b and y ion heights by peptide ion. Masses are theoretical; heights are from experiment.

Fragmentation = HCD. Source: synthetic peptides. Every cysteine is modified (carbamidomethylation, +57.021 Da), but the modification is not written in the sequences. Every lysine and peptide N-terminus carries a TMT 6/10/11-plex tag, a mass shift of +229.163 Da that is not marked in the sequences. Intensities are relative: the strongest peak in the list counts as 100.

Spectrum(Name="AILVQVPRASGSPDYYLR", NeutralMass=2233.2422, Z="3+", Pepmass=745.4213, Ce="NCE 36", ions=[(175.119,30,"y1"),(288.203,3,"y2"),(301.207,17,"b1"),(413.708,1,"y6(2+)"),(414.291,16,"b2"),(451.266,2,"y3"),(527.375,25,"b3"),(553.866,7,"b8(2+)"),(614.330,62,"y4"),(626.444,22,"b4"),(632.901,1,"b10(2+)"),(661.411,1,"b11(2+)"),(691.347,6,"y12(2+)"),(704.927,10,"b12(2+)"),(729.357,1,"y5"),(740.881,2,"y13(2+)"),(754.502,26,"b5"),(804.910,3,"y14(2+)"),(810.967,100,"b14(2+)"),(826.409,5,"y6"),(853.571,13,"b6"),(892.499,26,"b15(2+)"),(910.986,11,"y16(2+)"),(913.441,2,"y7"),(967.528,12,"y17(2+)"),(970.463,5,"y8"),(974.031,17,"b16(2+)"),(1030.573,8,"b17(2+)"),(1057.495,8,"y9"),(1128.532,12,"y10")])

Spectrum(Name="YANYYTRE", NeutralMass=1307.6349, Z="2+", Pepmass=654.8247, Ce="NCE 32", ions=[(304.162,12,"y2"),(393.234,39,"b1"),(464.271,17,"b2"),(568.273,15,"y4"),(578.314,55,"b3"),(581.298,85,"b7(2+)"),(731.336,16,"y5"),(741.377,100,"b4"),(845.379,22,"y6"),(904.440,75,"b5"),(916.416,73,"y7"),(1005.488,34,"b6")])

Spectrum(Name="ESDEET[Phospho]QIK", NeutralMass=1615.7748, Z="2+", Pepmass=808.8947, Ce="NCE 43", ions=[(359.213,52,"b1"),(376.276,96,"y1"),(446.245,11,"b2"),(489.360,25,"y2"),(561.272,100,"b3"),(617.418,14,"y3"),(690.314,33,"b4"),(819.357,25,"b5")])

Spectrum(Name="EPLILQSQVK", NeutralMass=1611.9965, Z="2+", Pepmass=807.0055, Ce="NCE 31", ions=[(359.213,100,"b1"),(376.276,31,"y1"),(456.266,4,"b2"),(475.344,13,"y2"),(569.350,17,"b3"),(603.403,8,"y3"),(627.903,6,"y9(2+)"),(682.434,23,"b4"),(690.435,21,"y4"),(795.518,12,"b5"),(818.493,17,"y5"),(923.576,7,"b6"),(931.577,21,"y6"),(1010.608,3,"b7"),(1044.661,6,"y7"),(1138.667,3,"b8"),(1157.745,1,"y8"),(1237.735,4,"b9"),(1254.798,19,"y9")])

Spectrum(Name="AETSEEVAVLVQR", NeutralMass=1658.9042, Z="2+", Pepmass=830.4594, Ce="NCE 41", ions=[(175.119,60,"y1"),(301.207,33,"b1"),(303.178,13,"y2"),(402.246,31,"y3"),(430.250,34,"b2"),(515.330,13,"y4"),(531.298,17,"b3"),(614.398,6,"y5"),(618.330,16,"b4"),(685.436,10,"y6"),(747.372,36,"b5"),(784.504,18,"y7"),(876.415,100,"b6"),(913.547,13,"y8"),(975.483,38,"b7"),(1042.589,6,"y9"),(1046.520,50,"b8"),(1129.621,10,"y10"),(1145.589,16,"b9"),(1230.669,12,"y11"),(1258.673,3,"b10"),(1359.711,7,"y12")])

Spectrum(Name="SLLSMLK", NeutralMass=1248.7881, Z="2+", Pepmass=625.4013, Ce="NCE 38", ions=[(317.202,84,"b1"),(376.276,99,"y1"),(430.286,100,"b2"),(489.360,53,"y2"),(543.370,82,"b3"),(620.400,39,"y3"),(630.402,54,"b4"),(707.432,98,"y4"),(761.443,47,"b5"),(820.516,56,"y5"),(874.527,32,"b6"),(933.600,22,"y6")])

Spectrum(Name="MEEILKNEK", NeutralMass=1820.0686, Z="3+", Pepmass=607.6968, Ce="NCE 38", ions=[(361.211,67,"b1"),(376.276,100,"y1"),(488.813,50,"y4(2+)"),(490.253,50,"b2"),(505.318,33,"y2"),(545.355,50,"y5(2+)"),(619.296,67,"b3"),(619.361,50,"y3"),(658.886,33,"b7(2+)"),(666.419,67,"y7(2+)"),(723.407,50,"b8(2+)"),(730.940,83,"y8(2+)"),(845.464,33,"b5")])

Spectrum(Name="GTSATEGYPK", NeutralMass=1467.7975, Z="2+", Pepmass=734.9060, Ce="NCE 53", ions=[(287.192,72,"b1"),(376.276,51,"y1"),(388.239,65,"b2"),(473.328,100,"y2"),(475.271,98,"b3"),(546.308,71,"b4"),(636.392,3,"y3"),(647.356,38,"b5"),(776.399,31,"b6"),(833.420,21,"b7")])

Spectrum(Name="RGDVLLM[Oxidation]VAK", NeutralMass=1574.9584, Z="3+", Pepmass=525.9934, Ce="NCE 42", ions=[(193.639,1,"b1(2+)"),(222.150,1,"b2(2+)"),(279.664,100,"b3(2+)"),(329.198,23,"b4(2+)"),(376.276,25,"y1"),(385.740,34,"b5(2+)"),(442.282,22,"b6(2+)"),(443.293,2,"b2"),(447.313,48,"y2"),(515.799,6,"b7(2+)"),(546.381,18,"y3"),(558.320,12,"b3"),(657.388,8,"b4"),(693.417,1,"y4"),(770.472,9,"b5"),(883.556,4,"b6")])

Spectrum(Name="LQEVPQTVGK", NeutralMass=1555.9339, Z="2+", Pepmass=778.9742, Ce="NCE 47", ions=[(343.254,100,"b1"),(376.276,18,"y1"),(433.297,41,"y2"),(471.313,89,"b2"),(479.300,1,"y7(2+)"),(532.366,14,"y3"),(600.355,79,"b3"),(633.413,11,"y4"),(699.424,12,"b4"),(761.472,3,"y5"),(796.477,1,"b5"),(858.525,10,"y6"),(924.535,1,"b6")])

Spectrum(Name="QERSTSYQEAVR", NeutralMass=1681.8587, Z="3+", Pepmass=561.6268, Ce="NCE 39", ions=[(175.119,100,"y1"),(274.187,8,"y2"),(322.190,15,"b3(2+)"),(345.224,32,"y3"),(358.229,24,"b1"),(365.706,2,"b4(2+)"),(383.198,3,"y6(2+)"),(416.230,3,"b5(2+)"),(459.746,18,"b6(2+)"),(474.267,26,"y4"),(487.271,23,"b2"),(541.277,28,"b7(2+)"),(598.805,9,"y10(2+)"),(602.326,24,"y5"),(605.307,51,"b8(2+)"),(643.372,1,"b3"),(663.326,4,"y11(2+)"),(669.828,62,"b9(2+)"),(705.347,19,"b10(2+)"),(765.389,32,"y6"),(831.452,1,"b5"),(852.421,26,"y7"),(918.484,3,"b6"),(953.469,14,"y8"),(1040.501,17,"y9"),(1081.548,6,"b7"),(1209.606,3,"b8"),(1325.644,3,"y11"),(1338.649,4,"b9"),(1409.686,1,"b10")])

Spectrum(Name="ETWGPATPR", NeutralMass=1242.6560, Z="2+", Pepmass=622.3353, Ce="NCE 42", ions=[(175.119,34,"y1"),(272.172,51,"y2"),(359.213,63,"b1"),(373.219,7,"y3"),(444.257,3,"y4"),(460.260,49,"b2"),(541.309,14,"y5"),(598.331,25,"y6"),(646.340,25,"b3"),(703.361,100,"b4"),(784.410,18,"y7"),(800.414,6,"b5"),(871.451,25,"b6"),(885.458,29,"y8"),(972.499,6,"b7")])

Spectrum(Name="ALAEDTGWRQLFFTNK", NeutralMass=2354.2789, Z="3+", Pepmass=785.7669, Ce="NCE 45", ions=[(301.207,100,"b1"),(376.276,30,"y1"),(414.291,76,"b2"),(485.328,26,"b3"),(490.319,17,"y2"),(591.366,21,"y3"),(614.371,22,"b4"),(729.398,46,"b5"),(738.435,16,"y4"),(813.951,5,"y11(2+)"),(830.446,14,"b6"),(885.503,11,"y5"),(887.467,31,"b7"),(998.587,6,"y6"),(1073.547,6,"b8"),(1126.646,3,"y7"),(1470.790,6,"b11")])

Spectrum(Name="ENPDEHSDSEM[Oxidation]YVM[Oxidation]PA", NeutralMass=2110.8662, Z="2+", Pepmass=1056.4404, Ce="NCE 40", ions=[(187.108,38,"y2"),(334.143,13,"y3"),(359.213,26,"b1"),(473.256,41,"b2"),(570.308,5,"b3"),(577.252,76,"b8(2+)"),(620.768,44,"b9(2+)"),(685.335,100,"b4"),(758.807,29,"b11(2+)"),(814.378,74,"b5"),(840.338,4,"b12(2+)"),(951.437,22,"b6"),(1038.469,6,"b7"),(1153.496,17,"b8"),(1369.571,7,"b10")])